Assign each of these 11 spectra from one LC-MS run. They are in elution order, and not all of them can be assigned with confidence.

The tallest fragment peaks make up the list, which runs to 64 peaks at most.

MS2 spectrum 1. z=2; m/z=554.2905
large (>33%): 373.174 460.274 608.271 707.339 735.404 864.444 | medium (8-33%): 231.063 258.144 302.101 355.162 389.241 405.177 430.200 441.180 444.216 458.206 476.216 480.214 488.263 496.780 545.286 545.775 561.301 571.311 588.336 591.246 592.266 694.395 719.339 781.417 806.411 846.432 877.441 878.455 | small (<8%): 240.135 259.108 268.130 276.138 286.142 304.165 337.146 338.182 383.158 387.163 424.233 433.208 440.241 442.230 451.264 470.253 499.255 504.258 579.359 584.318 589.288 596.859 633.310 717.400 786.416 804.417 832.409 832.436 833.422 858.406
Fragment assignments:
| m/z | ion |
|---|---|
| 389.241 | y3 |
| 460.274 | y4 |
| 588.336 | y5 |
| 735.404 | y6 |
| 864.444 | y7 |
| 496.780 | y8++ |
| 373.174 | b3 |
| 719.339 | b6 |
| 832.409 | b7 |
| 258.144 | y2-H2O |
| 571.311 | y5-NH3 |
| 717.400 | y6-H2O |
| 846.432 | y7-H2O |
| 488.263 | y8-NH3++ |
| 355.162 | b3-H2O |
| 545.286 | precursor-H2O++ |
| 545.775 | precursor-NH3++ |
| 405.177 | int EFQ |
| 442.230 | int QALE |
| 476.216 | int EFQA |
What it could be: {"DKEFQALEK": "very high"}
Modifications: none
Monoisotopic mass: 1106.5608 Da
Backbone bonds with an ion: 7 of 8
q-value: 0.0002
Specificity: one end was not made by the enzyme

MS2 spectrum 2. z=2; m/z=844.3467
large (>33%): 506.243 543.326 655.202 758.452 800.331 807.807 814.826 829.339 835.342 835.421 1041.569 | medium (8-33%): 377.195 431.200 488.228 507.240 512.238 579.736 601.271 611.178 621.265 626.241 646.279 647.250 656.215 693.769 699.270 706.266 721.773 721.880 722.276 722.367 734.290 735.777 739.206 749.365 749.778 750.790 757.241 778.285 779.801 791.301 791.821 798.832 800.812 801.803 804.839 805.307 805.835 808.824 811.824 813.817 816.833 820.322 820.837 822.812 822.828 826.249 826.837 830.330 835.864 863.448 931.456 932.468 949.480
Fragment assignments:
| m/z | ion |
|---|---|
| 377.195 | y3 |
| 506.243 | y4 |
| 621.265 | y5 |
| 749.365 | y6 |
| 949.480 | y8 |
| 739.206 | b6 |
| 826.249 | b7 |
| 721.773 | b12++ |
| 488.228 | y4-H2O |
| 931.456 | y8-H2O |
| 932.468 | y8-NH3 |
| 647.250 | b11-H2O++ |
| 835.342 | precursor-H2O++ |
| 722.276 | b12++ isotope |
What it could be: {"LEEEGQSLKDEMAR with an iron(III) ion in place of three protons (+52.911 Da); the site is not settled": "high"}

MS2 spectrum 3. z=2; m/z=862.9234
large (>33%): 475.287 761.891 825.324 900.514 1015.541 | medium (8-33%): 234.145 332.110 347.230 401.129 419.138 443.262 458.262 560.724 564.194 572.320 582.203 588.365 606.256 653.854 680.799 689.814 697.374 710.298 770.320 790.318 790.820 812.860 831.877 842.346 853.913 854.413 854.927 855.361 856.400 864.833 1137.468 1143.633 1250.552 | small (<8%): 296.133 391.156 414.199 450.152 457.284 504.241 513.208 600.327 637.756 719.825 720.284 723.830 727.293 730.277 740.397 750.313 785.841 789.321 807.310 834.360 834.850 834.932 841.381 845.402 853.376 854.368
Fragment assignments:
| m/z | ion |
|---|---|
| 234.145 | y2 |
| 347.230 | y3 |
| 475.287 | y4 |
| 588.365 | y5 |
| 900.514 | y8 |
| 1015.541 | y9 |
| 1143.633 | y10 |
| 572.320 | y10++ |
| 653.854 | y11++ |
| 697.374 | y12++ |
| 761.891 | y13++ |
| 332.110 | b3 |
| 419.138 | b4 |
| 582.203 | b5 |
| 710.298 | b6 |
| 825.324 | b7 |
| 1137.468 | b10 |
| 1250.552 | b11 |
| 689.814 | b12++ |
| 458.262 | y4-NH3 |
| 401.129 | b4-H2O |
| 564.194 | b5-H2O |
| 807.310 | b7-H2O |
| 560.724 | b10-NH3++ |
| 680.799 | b12-H2O++ |
| 853.913 | precursor-H2O++ |
| 854.413 | precursor-NH3++ |
What it could be: {"SDESYKDPTNIQLSK": "very high"}
Modifications: none
Monoisotopic mass: 1723.8265 Da
Backbone bonds with an ion: 10 of 14
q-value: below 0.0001
Specificity: one end was not made by the enzyme

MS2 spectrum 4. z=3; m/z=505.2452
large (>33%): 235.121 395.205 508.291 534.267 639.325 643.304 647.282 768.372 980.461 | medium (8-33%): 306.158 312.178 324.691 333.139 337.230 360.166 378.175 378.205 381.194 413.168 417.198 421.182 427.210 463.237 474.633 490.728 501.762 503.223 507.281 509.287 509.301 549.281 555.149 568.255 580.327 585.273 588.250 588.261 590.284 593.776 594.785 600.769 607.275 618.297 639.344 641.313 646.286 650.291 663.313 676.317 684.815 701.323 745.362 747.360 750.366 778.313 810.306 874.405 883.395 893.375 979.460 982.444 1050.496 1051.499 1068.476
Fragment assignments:
| m/z | ion |
|---|---|
| 395.205 | y3 |
| 508.291 | y4 |
| 639.325 | y5 |
| 768.372 | y6 |
| 883.395 | y7 |
| 980.461 | y8 |
| 490.728 | y8++ |
| 1051.499 | y9 |
| 594.785 | y10++ |
| 643.304 | y11++ |
| 463.237 | b4 |
| 534.267 | b5 |
| 378.175 | y3-NH3 |
| 750.366 | y6-H2O |
| 235.121 | int PH |
| 306.158 | int PHA |
| 413.168 | int APN[Deamidated]E |
| 421.182 | int DPHA |
| 647.282 | int PHAPN[Deamidated]E |
What it could be: {"IDPHAPN[Deamidated]EMLYGR": "very high"}
Modifications: deamidation on N7
Monoisotopic mass: 1512.7031 Da
Backbone bonds with an ion: 9 of 12
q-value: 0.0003

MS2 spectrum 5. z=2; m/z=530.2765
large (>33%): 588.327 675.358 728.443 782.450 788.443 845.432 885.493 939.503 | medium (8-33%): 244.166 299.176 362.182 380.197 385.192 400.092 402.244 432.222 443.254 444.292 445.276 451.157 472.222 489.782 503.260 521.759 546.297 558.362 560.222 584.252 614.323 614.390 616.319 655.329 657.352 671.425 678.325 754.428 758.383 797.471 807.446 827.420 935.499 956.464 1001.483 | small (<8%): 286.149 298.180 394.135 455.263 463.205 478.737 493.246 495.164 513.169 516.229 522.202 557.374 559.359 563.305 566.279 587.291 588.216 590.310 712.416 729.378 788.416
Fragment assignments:
| m/z | ion |
|---|---|
| 402.244 | y3 |
| 588.327 | y4 |
| 675.358 | y5 |
| 788.443 | y6 |
| 885.493 | y7 |
| 443.254 | y7++ |
| 385.192 | b3 |
| 472.222 | b4 |
| 286.149 | y2-NH3 |
| 657.352 | y5-H2O |
| 521.759 | precursor-NH3++ |
What it could be: {"C[Propionamide]PLSWVQR": "very high"}
Modifications: propionamide on C1
Monoisotopic mass: 1058.5331 Da
Backbone bonds with an ion: 5 of 7
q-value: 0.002
Specificity: one end was not made by the enzyme

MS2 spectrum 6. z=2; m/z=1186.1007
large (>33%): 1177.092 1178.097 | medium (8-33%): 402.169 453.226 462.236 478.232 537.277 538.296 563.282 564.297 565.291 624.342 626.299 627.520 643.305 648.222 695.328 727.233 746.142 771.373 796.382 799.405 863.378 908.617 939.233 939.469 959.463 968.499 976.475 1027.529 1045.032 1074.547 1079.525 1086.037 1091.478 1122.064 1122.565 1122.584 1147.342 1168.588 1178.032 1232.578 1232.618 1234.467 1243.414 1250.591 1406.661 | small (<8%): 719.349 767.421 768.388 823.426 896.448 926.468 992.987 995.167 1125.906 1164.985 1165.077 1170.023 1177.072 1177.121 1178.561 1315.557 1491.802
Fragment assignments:
| m/z | ion |
|---|---|
| 624.342 | y6 |
| 823.426 | y9 |
| 1122.584 | y12 |
| 1491.802 | y15 |
| 896.448 | y18++ |
| 1045.032 | y21++ |
| 1122.064 | y23++ |
| 695.328 | b7 |
| 1232.618 | y13-H2O |
| 462.236 | b5-NH3 |
| 563.282 | b6-NH3 |
| 863.378 | b9-NH3 |
| 976.475 | b10-NH3 |
| 1232.578 | b12-NH3 |
| 1177.092 | precursor-H2O++ |
| 1122.565 | y23++ isotope |
What it could be: {"QPGPVTN[Deamidated]GQLQQPTTGAASGGYIK": "moderate"}

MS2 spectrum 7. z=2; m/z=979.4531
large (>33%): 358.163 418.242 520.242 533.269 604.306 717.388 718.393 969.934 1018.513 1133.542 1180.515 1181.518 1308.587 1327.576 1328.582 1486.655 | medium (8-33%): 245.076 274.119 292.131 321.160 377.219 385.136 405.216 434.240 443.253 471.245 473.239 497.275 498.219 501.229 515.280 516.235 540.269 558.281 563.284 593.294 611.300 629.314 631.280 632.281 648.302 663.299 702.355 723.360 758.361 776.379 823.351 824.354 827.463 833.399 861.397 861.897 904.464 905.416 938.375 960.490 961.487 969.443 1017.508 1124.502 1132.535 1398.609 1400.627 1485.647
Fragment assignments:
| m/z | ion |
|---|---|
| 321.160 | y2 |
| 434.240 | y3 |
| 563.284 | y4 |
| 1180.515 | y10 |
| 1327.576 | y11 |
| 1398.609 | y12 |
| 1485.647 | y13 |
| 245.076 | b2 |
| 358.163 | b3 |
| 471.245 | b4 |
| 558.281 | b5 |
| 629.314 | b6 |
| 776.379 | b7 |
| 833.399 | b8 |
| 905.416 | y16-NH3++ |
| 540.269 | b5-H2O |
| 611.300 | b6-H2O |
| 758.361 | b7-H2O |
| 969.443 | precursor-H2O++ |
| 969.934 | precursor-NH3++ |
| 1181.518 | y10 isotope |
| 1328.582 | y11 isotope |
| 1486.655 | y13 isotope |
What it could be: {"EDLISAFGTDDQTEIC[Propionamide]K via the M+2 peak": "very high"}
Modifications: propionamide on C16
Monoisotopic mass: 1954.8830 Da
Backbone bonds with an ion: 10 of 16
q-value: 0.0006

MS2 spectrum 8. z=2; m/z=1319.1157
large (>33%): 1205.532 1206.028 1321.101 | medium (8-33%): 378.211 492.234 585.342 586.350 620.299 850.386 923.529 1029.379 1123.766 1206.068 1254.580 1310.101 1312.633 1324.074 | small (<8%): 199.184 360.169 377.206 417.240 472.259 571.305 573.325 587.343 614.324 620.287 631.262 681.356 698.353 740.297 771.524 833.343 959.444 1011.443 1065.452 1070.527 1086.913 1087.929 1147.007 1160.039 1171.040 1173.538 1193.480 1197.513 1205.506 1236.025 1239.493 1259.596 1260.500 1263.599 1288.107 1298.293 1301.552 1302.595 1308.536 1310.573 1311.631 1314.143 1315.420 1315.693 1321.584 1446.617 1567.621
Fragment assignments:
| m/z | ion |
|---|---|
| 377.206 | y3 |
| 492.234 | y4 |
| 620.287 | y5 |
| 850.386 | y7 |
| 1567.621 | y13 |
| 1206.028 | y20++ |
| 585.342 | b5 |
| 923.529 | b8 |
| 833.343 | y7-NH3 |
| 1193.480 | y10-NH3 |
| 1197.513 | y20-NH3++ |
| 199.184 | a2 |
| 1310.101 | precursor-H2O++ |
| 1310.573 | precursor-NH3++ |
| 472.259 | int LPFN |
What it could be: {"LLPFNPQLFQNN[Deamidated]C[Propionamide]GETEQDTEK": "low", "LLPFNPQLFQN[Deamidated]NC[Propionamide]GETEQDTEK": "very low", "LLPFNPQLFQ[Deamidated]NNC[Propionamide]GETEQDTEK": "very low"}
The peaks do not settle the modification site.

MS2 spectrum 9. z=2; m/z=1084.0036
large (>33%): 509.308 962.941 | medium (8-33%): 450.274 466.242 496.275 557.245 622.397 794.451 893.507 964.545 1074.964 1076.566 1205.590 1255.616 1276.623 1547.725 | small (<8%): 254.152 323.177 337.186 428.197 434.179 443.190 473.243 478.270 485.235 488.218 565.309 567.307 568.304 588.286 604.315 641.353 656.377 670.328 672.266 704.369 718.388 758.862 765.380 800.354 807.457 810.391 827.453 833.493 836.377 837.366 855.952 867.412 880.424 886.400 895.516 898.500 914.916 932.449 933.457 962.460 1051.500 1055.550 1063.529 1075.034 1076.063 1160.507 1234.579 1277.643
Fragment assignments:
| m/z | ion |
|---|---|
| 466.242 | y4 |
| 565.309 | y5 |
| 810.391 | y7 |
| 836.377 | y14++ |
| 962.941 | y17++ |
| 496.275 | b5 |
| 670.328 | b6 |
| 478.270 | b5-H2O |
| 254.152 | int PGV |
| 428.197 | int PGVC[Propionamide] |
| 672.266 | int PGVC[Propionamide]EN[Deamidated] |
What it could be: {"EIPGVC[Propionamide]EN[Deamidated]GVC[Propionamide]INMVGSFR": "moderate"}

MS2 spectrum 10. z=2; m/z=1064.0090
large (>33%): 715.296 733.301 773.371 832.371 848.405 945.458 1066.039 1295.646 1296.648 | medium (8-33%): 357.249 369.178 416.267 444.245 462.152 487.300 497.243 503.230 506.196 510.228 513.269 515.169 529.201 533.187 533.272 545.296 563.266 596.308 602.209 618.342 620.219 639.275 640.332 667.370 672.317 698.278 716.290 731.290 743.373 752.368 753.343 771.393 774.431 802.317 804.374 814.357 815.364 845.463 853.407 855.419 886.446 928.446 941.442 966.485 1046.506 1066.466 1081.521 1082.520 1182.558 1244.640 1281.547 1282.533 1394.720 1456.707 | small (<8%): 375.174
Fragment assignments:
| m/z | ion |
|---|---|
| 510.228 | y4 |
| 639.275 | y5 |
| 752.368 | y6 |
| 853.407 | y7 |
| 966.485 | y8 |
| 1081.521 | y9 |
| 1182.558 | y10 |
| 1295.646 | y11 |
| 1394.720 | y12 |
| 462.152 | b5 |
| 533.187 | b6 |
| 620.219 | b7 |
| 733.301 | b8 |
| 832.371 | b9 |
| 945.458 | b10 |
| 1046.506 | b11 |
| 515.169 | b6-H2O |
| 602.209 | b7-H2O |
| 715.296 | b8-H2O |
| 814.357 | b9-H2O |
| 804.374 | a9 |
| 1296.648 | y11 isotope |
What it could be: {"GSDSDASLVITDLTLEDYGR": "very high"}
Modifications: none
Monoisotopic mass: 2126.0015 Da
Backbone bonds with an ion: 12 of 19
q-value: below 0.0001
Specificity: one end was not made by the enzyme

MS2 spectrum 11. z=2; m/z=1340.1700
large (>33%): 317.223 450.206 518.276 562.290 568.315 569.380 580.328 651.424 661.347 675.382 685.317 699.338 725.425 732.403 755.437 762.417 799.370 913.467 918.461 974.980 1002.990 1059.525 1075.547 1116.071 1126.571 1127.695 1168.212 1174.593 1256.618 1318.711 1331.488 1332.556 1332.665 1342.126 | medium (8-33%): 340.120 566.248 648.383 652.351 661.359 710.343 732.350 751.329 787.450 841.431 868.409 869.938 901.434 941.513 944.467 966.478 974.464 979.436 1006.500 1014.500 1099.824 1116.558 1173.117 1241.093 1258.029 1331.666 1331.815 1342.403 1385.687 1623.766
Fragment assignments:
| m/z | ion |
|---|---|
| 799.370 | y7 |
| 1126.571 | y10 |
| 974.464 | y17++ |
| 1002.990 | y18++ |
| 1059.525 | y19++ |
| 1116.071 | y20++ |
| 562.290 | b5 |
| 675.382 | b6 |
| 732.403 | b7 |
| 944.467 | b9 |
| 1331.666 | precursor-NH3++ |
What it could be: {"ALC[Trioxidation]LLLGPDFFTDVITIETADHAR": "very low"}

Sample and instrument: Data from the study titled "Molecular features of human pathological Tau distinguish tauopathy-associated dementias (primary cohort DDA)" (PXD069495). The sample is from Homo sapiens. Sample details: material: cerebral cortex; clinical group: Alzheimer disease; extract: sarkosyl-insoluble fraction. Enzyme: trypsin. Analysis was carried out on timsTOF Pro.